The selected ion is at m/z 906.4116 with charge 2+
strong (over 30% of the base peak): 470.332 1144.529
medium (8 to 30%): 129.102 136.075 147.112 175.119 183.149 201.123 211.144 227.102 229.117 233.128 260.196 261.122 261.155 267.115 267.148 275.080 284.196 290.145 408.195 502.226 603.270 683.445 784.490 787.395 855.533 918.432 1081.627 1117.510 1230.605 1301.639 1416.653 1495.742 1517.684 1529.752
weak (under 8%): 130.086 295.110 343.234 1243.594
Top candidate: FFGGC[Carbamidomethyl]VPEMALTPDDR [99%]
Modifications: carbamidomethylation on C5
Formula: C79H118N20O25S2
Precursor error: +3.8 ppm
Matched intensity: 38%
Bonds covered: 9 of 15
From protein: Methionine--tRNA ligase, cytoplasmic (Mars1, Q68FL6)
Location: 666-681
Species: Mus musculus
Precursor neutral mass: 1810.809 Da
Labelled peaks:
- 175.119: y_1
- 267.148: a_2
- 275.080: GGC[Carbamidomethyl] internal
- 290.145: y_2
- 502.226: y_4
- 603.270: y_5
- 787.395: y_7
- 918.432: y_8
- 1144.529: y_10
- 1243.594: y_11
- 1517.684: y_14

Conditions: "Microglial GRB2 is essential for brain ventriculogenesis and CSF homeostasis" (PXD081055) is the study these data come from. This sample is of Mus musculus origin. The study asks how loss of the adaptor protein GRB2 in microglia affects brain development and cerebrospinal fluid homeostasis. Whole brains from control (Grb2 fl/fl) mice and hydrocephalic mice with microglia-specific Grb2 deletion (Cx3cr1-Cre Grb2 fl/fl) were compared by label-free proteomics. Recorded for this sample: material: whole brain; genotype: wild type (Grb2 fl/fl control). The digest was prepared with trypsin. The instrument in this experiment was Q Exactive Plus; ions were fragmented by HCD.